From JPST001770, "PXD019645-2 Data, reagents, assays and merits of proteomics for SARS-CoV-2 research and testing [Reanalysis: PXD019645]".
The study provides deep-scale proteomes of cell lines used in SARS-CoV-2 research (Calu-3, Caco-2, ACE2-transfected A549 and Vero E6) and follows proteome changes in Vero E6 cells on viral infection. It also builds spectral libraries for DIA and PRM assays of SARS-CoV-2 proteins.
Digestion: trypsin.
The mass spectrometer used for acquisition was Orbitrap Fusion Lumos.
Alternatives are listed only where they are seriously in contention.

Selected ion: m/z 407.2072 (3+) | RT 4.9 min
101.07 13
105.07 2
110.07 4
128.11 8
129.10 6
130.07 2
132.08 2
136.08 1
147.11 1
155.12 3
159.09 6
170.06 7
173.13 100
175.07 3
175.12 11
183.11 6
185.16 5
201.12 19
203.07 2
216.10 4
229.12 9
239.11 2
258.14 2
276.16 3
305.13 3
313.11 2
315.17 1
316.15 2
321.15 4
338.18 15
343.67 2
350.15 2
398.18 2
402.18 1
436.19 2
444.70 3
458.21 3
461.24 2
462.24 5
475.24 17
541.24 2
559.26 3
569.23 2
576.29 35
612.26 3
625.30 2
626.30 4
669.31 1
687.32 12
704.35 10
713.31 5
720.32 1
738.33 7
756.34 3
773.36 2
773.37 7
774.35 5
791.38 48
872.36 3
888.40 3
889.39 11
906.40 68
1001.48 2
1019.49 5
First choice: TVIDSQTHYR
Confidence: 0.99
Close rivals: none
Mods: none; Error: +0.4 ppm; Matched intensity: 81%; Cleavages seen: 8 of 9; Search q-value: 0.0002; Observed mass: 1218.600 Da
Peak assignments:
mz,ion
101.07,imm(Q)
110.07,imm(H)
136.08,imm(Y)
173.13,a2
175.07,internal DS-CO
175.12,y1
183.11,b2-H2O
201.12,b2
203.07,internal DS
216.10,internal SQ
229.12,internal ID
239.11,internal TH
321.15,y2-NH3
338.18,y2
343.67,y5-H2O++
402.18,internal THY
444.70,y7-H2O++
458.21,y3-NH3
475.24,y3
559.26,y4-NH3
576.29,y4
687.32,y5-NH3
704.35,y5
773.37,y6-H2O
774.35,y6-NH3
791.38,y6
888.40,y7-H2O
889.39,y7-NH3
906.40,y7
1001.48,y8-H2O
1019.49,y8